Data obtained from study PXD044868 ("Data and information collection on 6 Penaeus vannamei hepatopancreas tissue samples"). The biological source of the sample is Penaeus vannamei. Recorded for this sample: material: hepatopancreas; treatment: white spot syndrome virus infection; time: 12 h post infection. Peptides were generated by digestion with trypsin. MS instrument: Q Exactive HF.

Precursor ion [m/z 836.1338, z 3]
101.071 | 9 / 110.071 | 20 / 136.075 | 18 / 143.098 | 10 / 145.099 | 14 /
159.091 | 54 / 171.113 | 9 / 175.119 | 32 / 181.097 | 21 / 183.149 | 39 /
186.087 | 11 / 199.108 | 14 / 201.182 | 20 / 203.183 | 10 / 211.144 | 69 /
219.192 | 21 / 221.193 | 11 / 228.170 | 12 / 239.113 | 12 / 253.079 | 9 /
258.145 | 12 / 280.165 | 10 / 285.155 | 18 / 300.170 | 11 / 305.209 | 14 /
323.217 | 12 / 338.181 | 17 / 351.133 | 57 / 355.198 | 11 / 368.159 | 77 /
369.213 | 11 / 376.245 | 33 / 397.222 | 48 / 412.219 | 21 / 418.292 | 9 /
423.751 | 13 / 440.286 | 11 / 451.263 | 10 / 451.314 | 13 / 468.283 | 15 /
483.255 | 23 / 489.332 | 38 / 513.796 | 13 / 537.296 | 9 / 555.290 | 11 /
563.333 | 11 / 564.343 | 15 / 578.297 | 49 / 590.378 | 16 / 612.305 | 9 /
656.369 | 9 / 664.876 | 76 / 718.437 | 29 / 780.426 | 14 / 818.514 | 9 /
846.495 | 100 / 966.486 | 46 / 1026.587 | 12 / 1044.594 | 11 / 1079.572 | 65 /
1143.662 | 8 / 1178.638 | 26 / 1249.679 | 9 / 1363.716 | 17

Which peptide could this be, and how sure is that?
[+304.2054]-ALTQQPTVNAVIEGSEIIYR [high, 99%]

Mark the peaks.
  846.495 b5
  1079.572 y9
  966.486 y8
  489.332 b2
  376.245 b1
  175.119 y1
  718.437 b4
  1178.638 y10
  483.255 internal-PTVNA
  412.219 internal-PTVN
  136.075 imm Y
  285.155 internal-VNA
  1363.716 y12
  338.181 y2
  590.378 b3
  564.343 y4
  305.209 tag ion
  780.426 y6
  1026.587 b7-H2O
  1044.594 b7
  451.263 y3
  101.071 imm Q
  1249.679 y11
  1143.662 b8

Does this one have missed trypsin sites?
No.

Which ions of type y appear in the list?
y1, y2, y3, y4, y6, y8, y9, y10, y11 and y12.

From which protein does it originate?
Dihydrolipoyllysine-residue succinyltransferase component of 2-oxoglutarate dehydrogenase complex, mitochondrial (C7M84_002578, A0A3R7MC33), residues 266 to 285.